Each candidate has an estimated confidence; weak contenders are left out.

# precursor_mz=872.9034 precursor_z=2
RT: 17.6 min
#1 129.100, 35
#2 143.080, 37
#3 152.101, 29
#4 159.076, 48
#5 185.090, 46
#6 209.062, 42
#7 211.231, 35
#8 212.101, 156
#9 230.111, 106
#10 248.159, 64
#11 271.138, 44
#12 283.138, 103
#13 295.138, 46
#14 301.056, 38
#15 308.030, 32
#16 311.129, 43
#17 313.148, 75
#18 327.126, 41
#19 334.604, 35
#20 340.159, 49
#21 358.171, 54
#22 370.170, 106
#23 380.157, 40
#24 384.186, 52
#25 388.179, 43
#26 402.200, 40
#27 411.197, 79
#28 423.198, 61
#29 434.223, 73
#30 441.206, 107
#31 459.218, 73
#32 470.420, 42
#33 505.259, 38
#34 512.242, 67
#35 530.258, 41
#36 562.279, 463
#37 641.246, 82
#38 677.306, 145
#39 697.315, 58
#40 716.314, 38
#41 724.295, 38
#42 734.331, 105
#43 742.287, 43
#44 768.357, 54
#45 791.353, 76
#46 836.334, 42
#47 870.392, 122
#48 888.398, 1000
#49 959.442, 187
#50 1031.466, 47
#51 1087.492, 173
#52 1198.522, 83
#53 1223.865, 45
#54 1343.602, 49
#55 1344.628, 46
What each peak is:
y2 +TK 248.159
y4 +GE 434.223
y5 +A 505.259
y6 +G 562.279
y7 +N(+0.98) 677.306
y8 +G 734.331
y9 +G 791.353
y10 +P 888.398
y11 +A 959.442
y13 +GA 1087.492
y16 +GAQ 1343.602
b2 +AA 143.080
b3 +S 230.111
b5 +AT 402.200
b6 +G 459.218
b7 +A 530.258
y1-H2O 129.100
y8-H2O 716.314
y10-H2O 870.392
y14-NH3 1198.522
b3-H2O 212.101
b4-H2O 283.138
b5-H2O 384.186
b6-H2O 441.206
b7-H2O 512.242
b9-H2O 697.315
b10-H2O 768.357
int. AS 159.076
int. PGGN(+0.98) 327.126
int. TGAQ 358.171
Peptide candidates:
1) AASATGAQGAAPGGN(+0.98)GAGETK (99%)
Molecular formula: C69H113N23O30; Mass error: -5.8 ppm; Source protein: Chaperone protein DnaK (dnaK, A0A0K2GDF1); Location: 601-621; Taxon: Nitrospira moscoviensis; Residues whose order the peaks leave open: A4-T5, G9-A10, G18-E19, T20-K21

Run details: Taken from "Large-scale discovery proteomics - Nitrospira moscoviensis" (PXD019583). The sample was obtained from Nitrospira moscoviensis. The peptides come from proteins digested with trypsin. Spectra were acquired on Q Exactive.